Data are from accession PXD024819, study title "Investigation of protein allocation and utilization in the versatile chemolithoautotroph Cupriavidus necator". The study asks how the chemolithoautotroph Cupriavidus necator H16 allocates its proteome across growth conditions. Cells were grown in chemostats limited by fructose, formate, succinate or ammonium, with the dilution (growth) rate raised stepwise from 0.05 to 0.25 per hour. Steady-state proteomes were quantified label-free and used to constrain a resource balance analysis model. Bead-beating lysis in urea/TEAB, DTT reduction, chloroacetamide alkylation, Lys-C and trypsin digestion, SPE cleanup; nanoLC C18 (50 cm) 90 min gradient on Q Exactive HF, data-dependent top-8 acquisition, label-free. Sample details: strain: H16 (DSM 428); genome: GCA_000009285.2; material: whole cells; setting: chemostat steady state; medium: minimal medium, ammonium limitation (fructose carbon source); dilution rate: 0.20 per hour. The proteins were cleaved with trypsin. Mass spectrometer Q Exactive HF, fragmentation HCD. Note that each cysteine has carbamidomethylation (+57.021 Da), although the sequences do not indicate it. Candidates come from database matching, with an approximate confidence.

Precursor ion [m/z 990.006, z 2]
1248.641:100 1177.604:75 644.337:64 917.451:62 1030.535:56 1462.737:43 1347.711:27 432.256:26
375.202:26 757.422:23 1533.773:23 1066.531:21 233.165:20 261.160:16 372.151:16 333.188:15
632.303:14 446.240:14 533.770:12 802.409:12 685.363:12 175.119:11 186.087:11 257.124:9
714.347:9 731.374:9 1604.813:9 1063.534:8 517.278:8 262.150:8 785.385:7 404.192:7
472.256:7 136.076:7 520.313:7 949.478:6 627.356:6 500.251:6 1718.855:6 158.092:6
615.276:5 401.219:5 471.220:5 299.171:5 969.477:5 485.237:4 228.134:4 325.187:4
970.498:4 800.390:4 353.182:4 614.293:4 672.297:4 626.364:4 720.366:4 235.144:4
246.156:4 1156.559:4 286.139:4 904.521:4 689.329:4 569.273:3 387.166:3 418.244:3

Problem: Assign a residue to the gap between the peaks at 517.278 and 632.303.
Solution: A difference of 115.025 is observed; it matches aspartate (D), residue mass 115.027.

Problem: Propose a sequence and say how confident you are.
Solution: FLNAADVAFLCLPDVASR (confidence 0.99)

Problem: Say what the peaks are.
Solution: y11 1248.641; y10 1177.604; y6 644.337; y8 917.451; y9 1030.535; y13 1462.737; y12 1347.711; y4 432.256; b3 375.202; y7 757.422; y14 1533.773; a2 233.165; b2 261.160; internal NAAD 372.151; y3 333.188; b6 632.303; b4 446.240; b8 802.409; y1 175.119; internal NA 186.087; internal NAA 257.124; b7-NH3 714.347; b7 731.374; y15 1604.813; b5 517.278; y2 262.150; b8-NH3 785.385; b9 949.478; b5-NH3 500.251; y16 1718.855; y1-NH3 158.092; b6-NH3 615.276; internal LNA 299.171; internal LN 228.134; b6-H2O 614.293; internal ADV 286.139; a4 418.244

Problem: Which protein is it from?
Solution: N-acetyl-gamma-glutamyl-phosphate reductase (argC1, Q0KF49), residues 47 to 64.

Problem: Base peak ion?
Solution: The annotation at m/z 1248.641 is y11, which stands for the last 11 residues (AFLCLPDVASR), charge 1+.

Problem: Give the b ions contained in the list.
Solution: b2, b3, b4, b5, b6, b7, b8 and b9.